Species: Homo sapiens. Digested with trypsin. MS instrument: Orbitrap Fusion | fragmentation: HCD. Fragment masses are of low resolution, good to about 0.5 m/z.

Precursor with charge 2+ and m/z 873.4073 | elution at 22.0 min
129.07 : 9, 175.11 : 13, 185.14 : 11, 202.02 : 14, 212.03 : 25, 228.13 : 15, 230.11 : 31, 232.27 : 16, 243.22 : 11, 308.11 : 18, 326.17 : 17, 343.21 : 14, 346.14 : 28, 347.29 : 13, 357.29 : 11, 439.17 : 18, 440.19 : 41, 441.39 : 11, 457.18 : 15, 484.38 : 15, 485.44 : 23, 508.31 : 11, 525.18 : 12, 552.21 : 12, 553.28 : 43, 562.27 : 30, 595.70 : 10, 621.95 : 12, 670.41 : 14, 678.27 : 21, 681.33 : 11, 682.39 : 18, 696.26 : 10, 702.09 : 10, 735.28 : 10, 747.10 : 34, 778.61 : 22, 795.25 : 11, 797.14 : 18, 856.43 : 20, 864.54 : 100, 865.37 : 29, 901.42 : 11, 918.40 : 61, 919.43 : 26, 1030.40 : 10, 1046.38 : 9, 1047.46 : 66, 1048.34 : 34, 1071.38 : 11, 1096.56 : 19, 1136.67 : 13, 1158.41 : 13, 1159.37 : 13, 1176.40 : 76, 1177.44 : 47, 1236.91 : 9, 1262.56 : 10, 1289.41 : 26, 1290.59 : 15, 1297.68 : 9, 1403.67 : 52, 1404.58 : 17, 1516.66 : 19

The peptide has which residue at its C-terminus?
Arginine [R].

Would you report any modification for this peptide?
No, nothing to report.

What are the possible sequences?
QTLNLEEGNGQSENGR
Probability correct: 0.99

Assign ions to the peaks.
  175.11 y1
  202.02 a2
  212.03 b2-H2O
  230.11 b2
  232.27 y2
  326.17 b3-NH3
  343.21 b3
  346.14 y3
  439.17 b4-H2O
  440.19 b4-NH3
  441.39 b4-NH3 iso1
  457.18 b4
  552.21 b5-H2O
  553.28 b5-NH3
  562.27 y5
  681.33 b6-H2O
  682.39 b6-NH3
  864.54 precursor-H2O^2+
  918.40 y9
  919.43 y9 iso1
  1030.40 y10-NH3
  1047.46 y10
  1048.34 y10 iso1
  1158.41 y11-H2O
  1176.40 y11
  1177.44 y11 iso1
  1289.41 y12
  1290.59 y12 iso1
  1403.67 y13
  1404.58 y13 iso1
  1516.66 y14

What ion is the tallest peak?
m/z 864.54, ion precursor-H2O^2+, the whole peptide after loss of water.

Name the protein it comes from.
UDP-N-acetylglucosamine transferase subunit ALG13 (ALG13, Q9NP73), residues 776 to 791.

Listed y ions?
y1, y2, y3, y5, y9, y10, y11, y12, y13 and y14.